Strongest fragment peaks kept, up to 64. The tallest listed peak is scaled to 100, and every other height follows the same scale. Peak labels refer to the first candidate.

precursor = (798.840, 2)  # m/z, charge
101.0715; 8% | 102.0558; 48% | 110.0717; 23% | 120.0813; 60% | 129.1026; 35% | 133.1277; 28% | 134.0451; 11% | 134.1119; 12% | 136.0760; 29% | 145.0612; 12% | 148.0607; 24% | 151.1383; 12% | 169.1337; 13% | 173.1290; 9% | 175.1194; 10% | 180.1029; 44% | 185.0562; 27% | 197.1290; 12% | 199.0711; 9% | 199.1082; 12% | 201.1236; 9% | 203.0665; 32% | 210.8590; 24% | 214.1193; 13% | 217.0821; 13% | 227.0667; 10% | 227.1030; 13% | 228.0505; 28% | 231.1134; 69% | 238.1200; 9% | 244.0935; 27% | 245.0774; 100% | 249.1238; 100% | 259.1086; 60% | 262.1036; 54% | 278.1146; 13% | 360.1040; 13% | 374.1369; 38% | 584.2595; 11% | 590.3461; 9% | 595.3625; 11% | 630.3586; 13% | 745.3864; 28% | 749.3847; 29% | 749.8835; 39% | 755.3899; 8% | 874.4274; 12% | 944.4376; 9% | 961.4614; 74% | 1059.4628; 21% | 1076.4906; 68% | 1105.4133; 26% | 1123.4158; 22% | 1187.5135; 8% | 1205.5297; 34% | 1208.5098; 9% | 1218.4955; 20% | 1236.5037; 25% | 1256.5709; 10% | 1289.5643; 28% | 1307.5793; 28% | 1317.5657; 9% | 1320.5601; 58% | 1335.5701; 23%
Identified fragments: y1 (148.0607), y2 (262.1036), y5 (630.3586), y6 (745.3864), y7 (874.4274), y8 (961.4614), y9 (1076.4906), y10 (1205.5297), y11 (1320.5601), b9 (1123.4158), b10 (1236.5037), b11 (1335.5701), y2-H2O (244.0935), y2-NH3 (245.0774), y8-NH3 (944.4376), y9-NH3 (1059.4628), y10-H2O (1187.5135), b2-H2O (259.1086), b3-H2O (374.1369), b9-H2O (1105.4133), b10-H2O (1218.4955), b11-H2O (1317.5657), a1 (102.0558), a2 (249.1238), a10 (1208.5098), a11 (1307.5793), internal DS-H2O (185.0562), internal SE-H2O (199.0711), internal DS (203.0665), internal VN (214.1193), internal SE (217.0821), internal DED (360.1040), imm. F (120.0813)
Proposed peptide: EFDEDSEDRLVNE, probability 99%
PTMs: none | Theoretical neutral mass: 1595.6587 Da | Cleavages seen: 11 of 12 | Taxon: Homo sapiens | Order not shown by the fragments: E1-F2

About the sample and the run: Derived from Homo sapiens. Sample details: material: T lymphocyte nuclei; extract: TiO2 phosphopeptide enrichment; silac mix: resting vs IL-2 stimulated 5 min. Fragmentation was carried out by HCD.